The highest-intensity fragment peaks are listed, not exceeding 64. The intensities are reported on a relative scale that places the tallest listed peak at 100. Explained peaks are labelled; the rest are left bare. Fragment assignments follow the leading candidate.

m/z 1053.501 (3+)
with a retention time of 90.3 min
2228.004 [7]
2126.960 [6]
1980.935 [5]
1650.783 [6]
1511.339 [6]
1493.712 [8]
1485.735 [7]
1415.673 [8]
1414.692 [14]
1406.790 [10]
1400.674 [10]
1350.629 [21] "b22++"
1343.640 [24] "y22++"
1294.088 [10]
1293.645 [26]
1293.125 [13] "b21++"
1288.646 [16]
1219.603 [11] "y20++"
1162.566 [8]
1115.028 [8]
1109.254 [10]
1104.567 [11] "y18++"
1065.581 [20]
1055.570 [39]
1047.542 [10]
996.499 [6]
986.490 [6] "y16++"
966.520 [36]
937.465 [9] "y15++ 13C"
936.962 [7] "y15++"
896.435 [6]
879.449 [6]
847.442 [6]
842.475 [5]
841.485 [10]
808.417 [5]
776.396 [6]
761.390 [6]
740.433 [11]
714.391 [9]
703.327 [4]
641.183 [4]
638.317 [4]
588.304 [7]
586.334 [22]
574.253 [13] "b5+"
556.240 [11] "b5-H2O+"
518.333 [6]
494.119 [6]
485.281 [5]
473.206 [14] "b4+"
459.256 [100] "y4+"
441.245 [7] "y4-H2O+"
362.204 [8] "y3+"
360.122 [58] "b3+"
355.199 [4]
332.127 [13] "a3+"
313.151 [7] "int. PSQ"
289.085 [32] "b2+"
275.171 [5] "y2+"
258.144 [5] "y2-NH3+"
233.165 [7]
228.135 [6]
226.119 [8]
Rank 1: [Acetyl]-MDALTFDDVHVHFTREEWSLLDPSQK
Confidence in the match: 90%
Monoisotopic mass: 3157.4815 Da
Intensity explained: 46%
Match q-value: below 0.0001
Residues the ladder does not order: M1-D2, V9-H10, H12-L21, Q25-K26

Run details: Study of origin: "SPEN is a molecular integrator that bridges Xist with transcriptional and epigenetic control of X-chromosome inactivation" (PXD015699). The biological source of the sample is Mus musculus. Conditions of this sample: material: nuclear extract; extract: GFP-trap immunoprecipitate. The protein sample was treated with trypsin for digestion. The instrument in this experiment was Q Exactive HF-X; ions were fragmented by HCD.